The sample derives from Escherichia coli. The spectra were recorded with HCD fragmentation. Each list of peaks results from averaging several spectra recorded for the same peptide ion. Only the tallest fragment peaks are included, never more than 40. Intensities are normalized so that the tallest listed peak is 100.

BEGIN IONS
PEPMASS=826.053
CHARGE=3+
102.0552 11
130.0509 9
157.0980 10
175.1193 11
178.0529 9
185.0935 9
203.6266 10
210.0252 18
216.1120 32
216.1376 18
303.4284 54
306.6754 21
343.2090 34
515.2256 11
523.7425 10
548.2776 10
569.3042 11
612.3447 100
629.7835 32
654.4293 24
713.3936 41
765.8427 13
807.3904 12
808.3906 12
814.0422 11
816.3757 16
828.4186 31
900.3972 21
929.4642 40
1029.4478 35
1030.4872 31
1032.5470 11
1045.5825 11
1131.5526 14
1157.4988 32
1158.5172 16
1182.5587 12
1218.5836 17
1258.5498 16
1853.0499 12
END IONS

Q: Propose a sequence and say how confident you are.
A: [Acetyl]-AADIRSDEEQTSTTTDTPATPAR
How sure: confident, 99%

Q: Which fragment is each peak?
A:
- y1, 175.12
- y3, 343.21
- y6, 612.34
- y6++, 306.68
- y7, 713.39
- y8, 828.42
- y9, 929.46
- y11, 1131.55
- y12, 1218.58
- b2, 185.09
- b5, 569.30
- b8, 900.40
- b9, 1029.45
- b9++, 515.23
- b10, 1157.50
- b11, 1258.55
- b11++, 629.78
- b14-NH3++, 765.84
- a2, 157.10
- E immonium, 102.06
- b10 iso1, 1158.52